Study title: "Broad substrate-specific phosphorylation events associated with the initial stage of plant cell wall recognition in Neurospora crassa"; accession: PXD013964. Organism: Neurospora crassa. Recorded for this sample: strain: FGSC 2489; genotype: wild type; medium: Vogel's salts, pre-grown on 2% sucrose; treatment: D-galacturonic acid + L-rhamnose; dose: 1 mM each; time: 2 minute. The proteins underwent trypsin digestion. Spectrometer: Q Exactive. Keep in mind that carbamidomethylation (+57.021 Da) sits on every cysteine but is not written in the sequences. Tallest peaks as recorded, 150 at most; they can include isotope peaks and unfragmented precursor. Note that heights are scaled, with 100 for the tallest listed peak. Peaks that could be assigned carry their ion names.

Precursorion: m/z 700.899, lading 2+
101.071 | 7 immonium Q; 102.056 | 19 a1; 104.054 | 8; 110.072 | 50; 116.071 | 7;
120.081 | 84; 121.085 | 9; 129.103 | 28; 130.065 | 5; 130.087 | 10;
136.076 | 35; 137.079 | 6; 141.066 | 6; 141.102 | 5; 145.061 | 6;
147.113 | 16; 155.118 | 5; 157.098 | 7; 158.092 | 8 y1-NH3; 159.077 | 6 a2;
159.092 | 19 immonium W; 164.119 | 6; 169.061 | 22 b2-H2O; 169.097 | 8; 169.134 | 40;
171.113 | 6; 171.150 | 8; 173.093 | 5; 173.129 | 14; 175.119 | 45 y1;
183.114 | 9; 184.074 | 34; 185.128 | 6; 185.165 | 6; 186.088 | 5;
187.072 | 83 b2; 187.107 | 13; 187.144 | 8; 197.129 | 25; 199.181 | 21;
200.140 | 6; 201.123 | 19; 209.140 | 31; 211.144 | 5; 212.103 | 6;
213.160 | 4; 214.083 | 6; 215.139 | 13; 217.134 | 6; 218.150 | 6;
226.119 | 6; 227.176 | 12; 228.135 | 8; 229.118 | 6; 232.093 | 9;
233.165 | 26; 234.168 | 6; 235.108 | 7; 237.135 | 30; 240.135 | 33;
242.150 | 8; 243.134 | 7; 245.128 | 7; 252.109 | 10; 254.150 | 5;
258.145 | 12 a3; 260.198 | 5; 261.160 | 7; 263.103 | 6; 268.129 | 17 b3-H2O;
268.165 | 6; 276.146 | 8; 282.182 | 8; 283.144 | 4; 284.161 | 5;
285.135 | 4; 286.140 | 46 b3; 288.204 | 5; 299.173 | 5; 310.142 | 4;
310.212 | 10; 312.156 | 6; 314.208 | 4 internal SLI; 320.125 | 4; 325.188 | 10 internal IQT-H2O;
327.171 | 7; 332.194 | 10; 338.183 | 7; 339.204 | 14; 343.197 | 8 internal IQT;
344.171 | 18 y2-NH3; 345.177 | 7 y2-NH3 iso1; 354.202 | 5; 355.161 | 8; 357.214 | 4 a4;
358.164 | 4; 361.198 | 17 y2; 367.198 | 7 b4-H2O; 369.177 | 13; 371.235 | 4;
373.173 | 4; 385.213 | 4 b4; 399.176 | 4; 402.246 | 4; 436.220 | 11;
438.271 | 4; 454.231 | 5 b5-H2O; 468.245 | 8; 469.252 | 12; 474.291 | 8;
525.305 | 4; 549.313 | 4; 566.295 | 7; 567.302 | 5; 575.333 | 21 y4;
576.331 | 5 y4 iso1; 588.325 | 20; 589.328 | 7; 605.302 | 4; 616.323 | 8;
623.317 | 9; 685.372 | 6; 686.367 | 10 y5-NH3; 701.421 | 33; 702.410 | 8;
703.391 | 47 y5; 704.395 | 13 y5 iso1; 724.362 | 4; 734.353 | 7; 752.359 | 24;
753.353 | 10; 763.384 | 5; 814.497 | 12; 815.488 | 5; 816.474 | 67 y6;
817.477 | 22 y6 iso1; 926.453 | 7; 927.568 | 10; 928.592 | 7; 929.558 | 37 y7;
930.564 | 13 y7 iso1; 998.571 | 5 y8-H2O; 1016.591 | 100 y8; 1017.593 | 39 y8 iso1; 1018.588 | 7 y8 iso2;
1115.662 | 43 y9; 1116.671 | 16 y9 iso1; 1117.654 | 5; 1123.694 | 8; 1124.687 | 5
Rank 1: EGVVSLIQTIWR
Reliability: 0.99
Next best: n/a
Modified residues: none
Chemical formula: C64H105N17O18
Bonds covered: 9 of 11
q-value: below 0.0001
Protein: Mitochondrial carrier (NCU01568, Q1K4X1)
Organism: Neurospora crassa